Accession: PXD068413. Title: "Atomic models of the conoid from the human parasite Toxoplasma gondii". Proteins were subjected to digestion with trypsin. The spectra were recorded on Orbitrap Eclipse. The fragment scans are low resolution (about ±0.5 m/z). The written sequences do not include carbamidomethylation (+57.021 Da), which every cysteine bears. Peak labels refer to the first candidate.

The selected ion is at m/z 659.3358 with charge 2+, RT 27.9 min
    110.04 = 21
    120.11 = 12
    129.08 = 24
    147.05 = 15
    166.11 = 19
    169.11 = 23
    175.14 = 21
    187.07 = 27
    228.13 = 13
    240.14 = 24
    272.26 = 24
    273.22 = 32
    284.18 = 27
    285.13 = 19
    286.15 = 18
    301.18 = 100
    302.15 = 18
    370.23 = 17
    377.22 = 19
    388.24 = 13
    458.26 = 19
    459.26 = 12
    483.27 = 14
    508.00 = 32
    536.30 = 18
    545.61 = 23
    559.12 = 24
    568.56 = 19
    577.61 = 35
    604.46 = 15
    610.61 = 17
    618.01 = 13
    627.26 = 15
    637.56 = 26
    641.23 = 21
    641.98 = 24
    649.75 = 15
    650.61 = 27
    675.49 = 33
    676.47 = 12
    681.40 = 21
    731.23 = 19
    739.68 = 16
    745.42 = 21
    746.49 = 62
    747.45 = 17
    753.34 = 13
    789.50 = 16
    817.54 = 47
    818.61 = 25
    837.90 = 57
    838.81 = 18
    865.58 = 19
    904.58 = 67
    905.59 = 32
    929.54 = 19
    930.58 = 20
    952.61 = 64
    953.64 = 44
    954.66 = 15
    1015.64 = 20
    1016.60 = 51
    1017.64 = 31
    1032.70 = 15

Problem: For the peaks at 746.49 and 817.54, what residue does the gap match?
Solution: gap=71.05; residue=alanine (A); residue mass=71.04

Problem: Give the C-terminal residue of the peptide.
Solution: K = lysine.

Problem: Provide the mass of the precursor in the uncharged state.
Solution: 1316.657 Da, the result of (m/z minus 1.00728) times 2.

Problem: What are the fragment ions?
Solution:
147.05 → y_1 +K
377.22 → y_3 +TE
604.46 → y_5 +NI
675.49 → y_6 +A
746.49 → y_7 +A
817.54 → y_8 +A
904.58 → y_9 +S
1032.70 → y_10 +Q
187.07 → b_2 +EG
169.11 → b_2-H2O
483.27 → b_5-H2O
650.61 → precursor-H2O++
676.47 → y_6 isotope
747.45 → y_7 isotope
818.61 → y_8 isotope
905.59 → y_9 isotope

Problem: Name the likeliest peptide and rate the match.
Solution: EGVQSAAANITEK
How sure: 0.99

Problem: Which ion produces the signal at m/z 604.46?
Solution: m/z 604.46 is y_5: the last 5 residues (NITEK), charge 1+.

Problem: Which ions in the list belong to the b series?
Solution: b2.

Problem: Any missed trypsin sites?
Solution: Count: 0.

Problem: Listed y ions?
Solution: y1, y3, y5, y6, y7, y8, y9 and y10.